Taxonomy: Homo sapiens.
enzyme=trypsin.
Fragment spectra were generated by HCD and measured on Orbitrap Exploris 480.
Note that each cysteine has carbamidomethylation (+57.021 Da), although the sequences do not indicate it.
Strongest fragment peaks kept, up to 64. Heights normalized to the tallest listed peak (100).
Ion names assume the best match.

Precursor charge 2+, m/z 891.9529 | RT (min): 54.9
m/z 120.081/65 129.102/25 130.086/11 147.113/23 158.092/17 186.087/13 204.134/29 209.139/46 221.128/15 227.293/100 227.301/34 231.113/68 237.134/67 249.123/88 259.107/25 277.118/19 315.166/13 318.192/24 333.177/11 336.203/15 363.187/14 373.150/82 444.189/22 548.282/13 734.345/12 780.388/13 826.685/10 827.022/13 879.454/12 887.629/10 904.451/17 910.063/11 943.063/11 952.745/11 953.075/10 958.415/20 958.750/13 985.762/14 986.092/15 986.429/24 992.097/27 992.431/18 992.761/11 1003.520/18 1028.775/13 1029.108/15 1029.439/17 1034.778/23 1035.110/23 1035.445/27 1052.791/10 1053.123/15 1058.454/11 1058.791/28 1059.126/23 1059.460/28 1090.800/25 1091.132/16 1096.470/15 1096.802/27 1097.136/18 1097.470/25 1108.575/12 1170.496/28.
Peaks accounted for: y1-H2O at 129.102, y1-NH3 at 130.086, y1 at 147.113, a2 at 209.139, b2 at 237.134, b3-H2O at 318.192, b3 at 336.203, y4 at 548.282, y6 at 734.345, b7 at 780.388, b8 at 879.454, y8 at 904.451, y9 at 1003.520
Match: HVVSLEDVGLADSQWK
Posterior probability: 0.90
Next best: none
Modifications: none
Molecular formula: C79H123N21O26
Theoretical neutral mass: 1781.8948 Da
Bond coverage: 7 of 15
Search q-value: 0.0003
Protein: Thrombospondin-2 (THBS2, P35442)
Stretches of unproven order: H1-V2, S4-D7, G9-L10, A11-D12, S13-W15